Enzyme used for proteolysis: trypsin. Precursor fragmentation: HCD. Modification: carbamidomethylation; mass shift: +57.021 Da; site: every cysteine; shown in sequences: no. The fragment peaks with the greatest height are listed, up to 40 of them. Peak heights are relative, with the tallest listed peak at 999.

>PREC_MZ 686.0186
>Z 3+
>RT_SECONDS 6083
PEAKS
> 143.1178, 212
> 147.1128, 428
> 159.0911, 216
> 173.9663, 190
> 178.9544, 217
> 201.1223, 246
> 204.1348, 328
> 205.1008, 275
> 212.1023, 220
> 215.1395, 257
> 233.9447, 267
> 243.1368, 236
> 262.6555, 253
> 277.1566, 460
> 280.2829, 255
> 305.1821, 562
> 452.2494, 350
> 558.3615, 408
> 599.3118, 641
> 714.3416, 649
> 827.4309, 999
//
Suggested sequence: GTQGATQLTEEILDFFTGK
Match confidence: strong, 90%
Modified residues: none; Elemental formula: C91H142N22O32; Precursor mass error: +8.7 ppm; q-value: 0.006; Residues the ladder does not order: G1-I12
Fragment annotation: y1 = 147.11; y2 = 204.13; y3 = 305.18; y4 = 452.25; y5 = 599.31; y6 = 714.34; y7 = 827.43; internal-LT = 215.14